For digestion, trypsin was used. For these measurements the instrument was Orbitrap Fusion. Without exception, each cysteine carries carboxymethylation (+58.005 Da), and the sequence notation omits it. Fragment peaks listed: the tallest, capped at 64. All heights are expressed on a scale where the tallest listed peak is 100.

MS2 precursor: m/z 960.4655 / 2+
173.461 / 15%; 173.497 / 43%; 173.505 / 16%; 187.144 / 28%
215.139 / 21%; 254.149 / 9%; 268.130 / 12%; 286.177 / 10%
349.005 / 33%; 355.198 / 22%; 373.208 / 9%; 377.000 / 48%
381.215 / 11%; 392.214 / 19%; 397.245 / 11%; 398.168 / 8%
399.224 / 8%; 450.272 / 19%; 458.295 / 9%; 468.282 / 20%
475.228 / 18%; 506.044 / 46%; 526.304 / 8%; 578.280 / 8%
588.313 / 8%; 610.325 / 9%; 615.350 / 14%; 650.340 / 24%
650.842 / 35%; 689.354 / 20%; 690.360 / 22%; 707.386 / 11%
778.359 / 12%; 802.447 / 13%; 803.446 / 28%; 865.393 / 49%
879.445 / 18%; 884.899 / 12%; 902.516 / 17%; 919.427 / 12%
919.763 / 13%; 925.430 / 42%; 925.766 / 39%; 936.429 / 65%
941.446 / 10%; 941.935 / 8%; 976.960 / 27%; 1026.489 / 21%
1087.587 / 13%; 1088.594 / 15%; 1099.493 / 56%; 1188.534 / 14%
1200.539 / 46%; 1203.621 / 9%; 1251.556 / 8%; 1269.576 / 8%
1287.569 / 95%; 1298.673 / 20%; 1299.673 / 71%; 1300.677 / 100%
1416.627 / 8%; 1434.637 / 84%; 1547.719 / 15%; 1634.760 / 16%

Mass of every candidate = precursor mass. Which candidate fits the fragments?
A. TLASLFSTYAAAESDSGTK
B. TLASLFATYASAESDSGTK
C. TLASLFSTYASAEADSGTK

Chosen: C (TLASLFSTYASAEADSGTK).

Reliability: 0.99
Marked peaks: 187.14 a2, 215.14 b2, 286.18 b3, 355.20 b4-H2O, 373.21 b4, 392.21 y4, 468.28 b5-H2O, 578.28 y6, 615.35 b6-H2O, 778.36 y8, 865.39 y9, 936.43 y10, 1099.49 y11, 1200.54 y12, 1287.57 y13, 1416.63 y14-H2O, 1434.64 y14, 1547.72 y15, 1634.76 y16